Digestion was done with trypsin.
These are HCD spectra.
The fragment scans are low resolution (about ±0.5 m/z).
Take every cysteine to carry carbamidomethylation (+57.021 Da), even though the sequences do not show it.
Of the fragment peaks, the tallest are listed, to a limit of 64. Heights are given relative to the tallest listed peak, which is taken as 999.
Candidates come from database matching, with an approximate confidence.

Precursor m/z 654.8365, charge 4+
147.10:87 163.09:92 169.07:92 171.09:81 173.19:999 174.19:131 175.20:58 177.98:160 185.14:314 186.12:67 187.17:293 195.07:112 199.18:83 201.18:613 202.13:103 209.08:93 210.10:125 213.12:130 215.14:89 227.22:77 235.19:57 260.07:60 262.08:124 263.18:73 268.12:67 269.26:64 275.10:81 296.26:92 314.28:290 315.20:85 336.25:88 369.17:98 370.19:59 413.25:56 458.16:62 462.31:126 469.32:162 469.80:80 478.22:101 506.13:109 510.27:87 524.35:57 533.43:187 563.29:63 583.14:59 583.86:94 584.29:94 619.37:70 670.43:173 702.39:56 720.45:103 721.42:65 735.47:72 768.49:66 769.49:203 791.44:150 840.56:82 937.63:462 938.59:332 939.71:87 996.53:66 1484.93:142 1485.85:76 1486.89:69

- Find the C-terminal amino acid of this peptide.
  The residue is lysine (K).

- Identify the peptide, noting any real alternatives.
  SLLVTLACHHPSDFTPAVHASLDK, probability 0.99

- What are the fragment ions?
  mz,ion
147.10,y1
173.19,a2
201.18,b2
262.08,y2
296.26,b3-H2O
314.28,b3
413.25,b4
462.31,y4
469.32,y9 2+
478.22,b13 3+
533.43,y5
670.43,y6
735.47,y20 3+
768.49,y21 3+
769.49,y7
937.63,y9
938.59,y9 13C
1484.93,y14
1485.85,y14 13C

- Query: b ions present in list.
  b2, b3, b4 and b13.

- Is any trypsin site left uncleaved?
  None.